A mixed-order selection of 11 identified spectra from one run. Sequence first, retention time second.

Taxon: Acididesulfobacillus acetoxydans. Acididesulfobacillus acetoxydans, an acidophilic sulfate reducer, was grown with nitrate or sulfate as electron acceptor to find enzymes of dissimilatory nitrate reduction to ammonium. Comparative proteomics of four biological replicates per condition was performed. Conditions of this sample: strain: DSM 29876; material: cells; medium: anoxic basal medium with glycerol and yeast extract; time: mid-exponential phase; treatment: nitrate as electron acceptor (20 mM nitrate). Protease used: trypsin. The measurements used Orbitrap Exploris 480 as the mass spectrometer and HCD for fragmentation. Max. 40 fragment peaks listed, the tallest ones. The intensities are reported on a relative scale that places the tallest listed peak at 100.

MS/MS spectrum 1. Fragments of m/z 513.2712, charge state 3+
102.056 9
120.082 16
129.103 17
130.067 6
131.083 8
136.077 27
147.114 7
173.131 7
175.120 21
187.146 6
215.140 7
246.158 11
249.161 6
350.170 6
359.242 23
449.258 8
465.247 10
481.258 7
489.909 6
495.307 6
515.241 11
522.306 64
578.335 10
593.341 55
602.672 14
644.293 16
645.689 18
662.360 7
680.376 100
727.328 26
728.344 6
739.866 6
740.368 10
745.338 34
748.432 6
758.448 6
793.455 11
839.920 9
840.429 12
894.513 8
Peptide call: GDKDVETLSAYLAR
Est. probability: 0.99
Assigned peaks: y6 680.376 | y4 522.306 | y5 593.341 | b7 745.338 | Y immonium 136.077 | b7-H2O 727.328 | y3 359.242 | y1 175.120 | b6 644.293 | y2 246.158 | y7 793.455 | b5 515.241 | E immonium 102.056 | y8 894.513 | internal TL 215.140 | y6-H2O 662.360 | internal TL-CO 187.146
Eluted at 26.7 min

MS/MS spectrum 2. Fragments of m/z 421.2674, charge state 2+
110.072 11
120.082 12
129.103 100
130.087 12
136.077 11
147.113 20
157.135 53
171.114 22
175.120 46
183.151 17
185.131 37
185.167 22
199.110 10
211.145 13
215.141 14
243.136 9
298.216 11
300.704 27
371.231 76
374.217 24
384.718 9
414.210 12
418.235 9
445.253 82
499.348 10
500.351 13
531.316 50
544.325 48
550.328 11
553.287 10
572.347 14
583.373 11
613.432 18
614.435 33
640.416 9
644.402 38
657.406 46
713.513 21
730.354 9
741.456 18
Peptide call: AILVAGAAR
Est. probability: 0.99
Assigned peaks: y5 445.253 | a2 157.135 | y6 544.325 | y7 657.406 | y1 175.120 | b2 185.131 | y4 374.217 | b3 298.216
Eluted at 13.8 min

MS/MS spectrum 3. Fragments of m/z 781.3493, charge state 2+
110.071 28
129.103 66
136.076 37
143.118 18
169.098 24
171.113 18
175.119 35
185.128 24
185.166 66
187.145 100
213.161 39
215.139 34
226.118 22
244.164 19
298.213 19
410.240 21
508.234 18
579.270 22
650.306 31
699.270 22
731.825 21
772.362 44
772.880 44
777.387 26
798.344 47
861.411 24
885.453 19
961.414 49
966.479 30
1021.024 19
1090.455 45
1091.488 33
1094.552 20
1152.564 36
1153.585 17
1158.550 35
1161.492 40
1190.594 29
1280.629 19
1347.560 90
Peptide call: TLGEAEYVDDMYR
Est. probability: 0.99
Assigned peaks: a2 187.145 | y11 1347.560 | y7 961.414 | y6 798.344 | y8 1090.455 | y9 1161.492 | Y immonium 136.076 | y1 175.119 | b2 215.139 | y5 699.270 | a3 244.164
Eluted at 26.1 min

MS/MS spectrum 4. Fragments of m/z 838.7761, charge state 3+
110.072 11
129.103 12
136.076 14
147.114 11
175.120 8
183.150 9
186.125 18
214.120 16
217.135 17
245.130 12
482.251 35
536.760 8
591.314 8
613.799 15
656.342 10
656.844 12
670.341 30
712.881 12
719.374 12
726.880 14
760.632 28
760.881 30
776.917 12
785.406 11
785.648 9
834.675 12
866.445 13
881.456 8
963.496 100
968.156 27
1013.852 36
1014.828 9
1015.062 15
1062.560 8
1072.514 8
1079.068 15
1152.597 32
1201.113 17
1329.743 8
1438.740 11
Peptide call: IPFEGEERNLPGLVPFQLSTDR
Est. probability: 0.99
Assigned peaks: y8 963.496 | y8++ 482.251 | y20++ 1152.597 | b12++ 670.341 | y21++ 1201.113 | internal PF-CO 217.135 | y19++ 1079.068 | b13++ 726.880 | y7 866.445 | internal PF 245.130 | y6 719.374 | a2 183.150 | y1 175.120 | b9++ 536.760 | y5 591.314 | b9 1072.514 | y9 1062.560
Eluted at 35.6 min

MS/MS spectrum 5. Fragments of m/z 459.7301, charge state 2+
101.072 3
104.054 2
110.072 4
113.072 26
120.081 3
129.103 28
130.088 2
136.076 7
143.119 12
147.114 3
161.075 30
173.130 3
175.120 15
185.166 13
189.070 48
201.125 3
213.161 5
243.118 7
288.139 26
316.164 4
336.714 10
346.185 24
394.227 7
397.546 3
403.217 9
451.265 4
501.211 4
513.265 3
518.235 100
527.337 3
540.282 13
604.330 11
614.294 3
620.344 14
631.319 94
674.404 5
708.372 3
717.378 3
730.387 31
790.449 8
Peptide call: GMVLGDNGR
Est. probability: 0.99
Assigned peaks: y5 518.235 | y6 631.319 | b2 189.070 | y7 730.387 | a2 161.075 | b3 288.139 | y3 346.185 | y1 175.120 | internal VL-CO 185.166 | internal VL 213.161 | y5-NH3 501.211 | y6++ 316.164 | y6-NH3 614.294 | M immonium 104.054
Eluted at 11.4 min

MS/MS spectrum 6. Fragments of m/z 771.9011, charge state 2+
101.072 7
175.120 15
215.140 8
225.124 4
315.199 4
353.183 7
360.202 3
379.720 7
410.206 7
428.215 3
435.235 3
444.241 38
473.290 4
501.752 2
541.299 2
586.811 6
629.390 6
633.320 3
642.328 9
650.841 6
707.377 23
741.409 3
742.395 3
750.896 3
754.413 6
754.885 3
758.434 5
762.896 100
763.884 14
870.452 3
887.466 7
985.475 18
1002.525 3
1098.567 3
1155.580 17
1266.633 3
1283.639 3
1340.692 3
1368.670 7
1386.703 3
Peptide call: ELQGIDEERINAR
Est. probability: 0.99
Assigned peaks: prec-H2O++ 762.896 | y7++ 444.241 | y12++ 707.377 | y8-NH3 985.475 | y10-NH3 1155.580 | y1 175.120 | y11-NH3++ 642.328 | a2 215.140 | b12 1368.670 | b3-H2O 353.183 | b4-H2O 410.206 | y7 887.466 | y6++ 379.720 | Q immonium 101.072 | y5 629.390 | y10++ 586.811 | y11++ 650.841 | y6 758.434 | y4 473.290 | b2-H2O 225.124 | b4 428.215 | y6-NH3 741.409 | a12 1340.692 | y3 360.202 | y11-NH3 1283.639 | y7-NH3 870.452 | y9-NH3 1098.567 | y7-H2O++ 435.235 | y8++ 501.752 | b5 541.299
Eluted at 15.0 min

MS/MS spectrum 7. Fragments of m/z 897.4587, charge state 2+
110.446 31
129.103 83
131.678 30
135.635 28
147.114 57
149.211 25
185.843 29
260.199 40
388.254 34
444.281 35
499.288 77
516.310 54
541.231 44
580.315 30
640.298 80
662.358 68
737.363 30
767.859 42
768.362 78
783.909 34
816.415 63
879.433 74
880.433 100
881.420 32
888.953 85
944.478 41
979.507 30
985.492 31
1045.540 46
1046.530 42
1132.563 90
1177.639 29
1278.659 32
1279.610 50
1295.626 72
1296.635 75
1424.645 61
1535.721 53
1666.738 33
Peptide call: KLQEYSTQANDQQIK
Est. probability: 0.99
Assigned peaks: y10 1132.563 | prec-NH3++ 888.953 | y1-H2O 129.103 | y13-NH3++ 768.362 | b4 499.288 | y11 13C 1296.635 | y11 1295.626 | b5 662.358 | y7 816.415 | y12 1424.645 | y1 147.114 | y4 516.310 | y13-NH3 1535.721 | y9 1045.540 | b13++ 767.859 | y8 944.478 | y2 260.199 | y3 388.254
Eluted at 9.9 min

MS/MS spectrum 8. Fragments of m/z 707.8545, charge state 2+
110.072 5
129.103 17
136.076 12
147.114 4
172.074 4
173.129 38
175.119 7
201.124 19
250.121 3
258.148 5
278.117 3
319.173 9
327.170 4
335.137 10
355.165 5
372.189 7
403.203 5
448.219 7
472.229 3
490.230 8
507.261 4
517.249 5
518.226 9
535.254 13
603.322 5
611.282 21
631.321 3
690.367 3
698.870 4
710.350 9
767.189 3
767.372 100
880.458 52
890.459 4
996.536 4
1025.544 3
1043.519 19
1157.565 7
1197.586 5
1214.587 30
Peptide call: SLGNYIGVYESGR
Est. probability: 0.99
Assigned peaks: y7 767.372 | y8 880.458 | a2 173.129 | y11 1214.587 | y5 611.282 | b2 201.124 | y9 1043.519 | b5 535.254 | Y immonium 136.076 | internal GNY 335.137 | y6 710.350 | y3 319.173 | b5-NH3 518.226 | y1 175.119 | y4 448.219 | b4 372.189 | y10 1157.565 | b3 258.148 | b4-NH3 355.165 | a5 507.261 | internal GN 172.074 | internal NY-CO 250.121 | internal NY 278.117
Eluted at 26.5 min

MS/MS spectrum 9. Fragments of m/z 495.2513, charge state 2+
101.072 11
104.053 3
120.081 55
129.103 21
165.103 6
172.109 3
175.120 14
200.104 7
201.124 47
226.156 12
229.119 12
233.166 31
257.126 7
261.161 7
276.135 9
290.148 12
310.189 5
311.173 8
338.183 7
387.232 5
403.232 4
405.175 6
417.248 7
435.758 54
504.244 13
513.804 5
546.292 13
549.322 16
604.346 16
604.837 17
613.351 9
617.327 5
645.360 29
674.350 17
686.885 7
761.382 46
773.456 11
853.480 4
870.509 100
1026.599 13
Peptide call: DLSGLVDDR
Est. probability: 0.99
Assigned peaks: a2 201.124 | y7 761.382 | y6 674.350 | y1 175.120 | y4 504.244 | b2 229.119 | y2 290.148 | y3 405.175 | y5 617.327
Likely co-fragmented peptide: LFQAGVPKVEIER (3+, m/z 495.96): b2 261.161 | y3 417.248 | y4 546.292 | y5 645.360 | y6 773.456 | y7 870.509 | y9 1026.599
Eluted at 23.1 min

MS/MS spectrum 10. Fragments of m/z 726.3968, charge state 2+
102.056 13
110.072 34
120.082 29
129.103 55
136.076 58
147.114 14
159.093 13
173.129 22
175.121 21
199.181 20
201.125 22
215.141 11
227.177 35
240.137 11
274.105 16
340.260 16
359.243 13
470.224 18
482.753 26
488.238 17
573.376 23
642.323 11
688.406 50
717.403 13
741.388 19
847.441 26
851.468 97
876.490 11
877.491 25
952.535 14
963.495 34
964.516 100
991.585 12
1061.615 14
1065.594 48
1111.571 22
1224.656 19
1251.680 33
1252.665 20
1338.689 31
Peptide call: ISGETLYDTILAR
Est. probability: 0.99
Assigned peaks: y7 851.468 | Y immonium 136.076 | y6 688.406 | y9 1065.594 | internal IL 227.177 | y11 1251.680 | y12 1338.689 | y5 573.376 | b2 201.125 | a2 173.129 | y1 175.121 | internal IL-CO 199.181 | b5-H2O 470.224 | b5 488.238 | internal SGE 274.105 | y3 359.243 | E immonium 102.056 | b3-H2O 240.137 | internal TL 215.141
Eluted at 33.9 min

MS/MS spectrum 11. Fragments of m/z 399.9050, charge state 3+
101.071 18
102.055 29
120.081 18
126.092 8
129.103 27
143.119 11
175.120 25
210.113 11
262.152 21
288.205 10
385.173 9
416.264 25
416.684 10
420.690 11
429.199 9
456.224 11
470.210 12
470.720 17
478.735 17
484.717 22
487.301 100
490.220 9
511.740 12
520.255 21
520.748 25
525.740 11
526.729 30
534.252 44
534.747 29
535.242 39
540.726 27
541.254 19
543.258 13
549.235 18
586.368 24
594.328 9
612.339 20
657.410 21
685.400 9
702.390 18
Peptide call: VKSPEAVAQLR
Est. probability: 0.99
Assigned peaks: y4 487.301 | E immonium 102.055 | y3 416.264 | y1 175.120 | y5 586.368 | b5-H2O++ 262.152 | y6 657.410 | b6 612.339 | Q immonium 101.071 | y2 288.205 | internal SPEA 385.173 | b6-H2O 594.328
Eluted at 11.7 min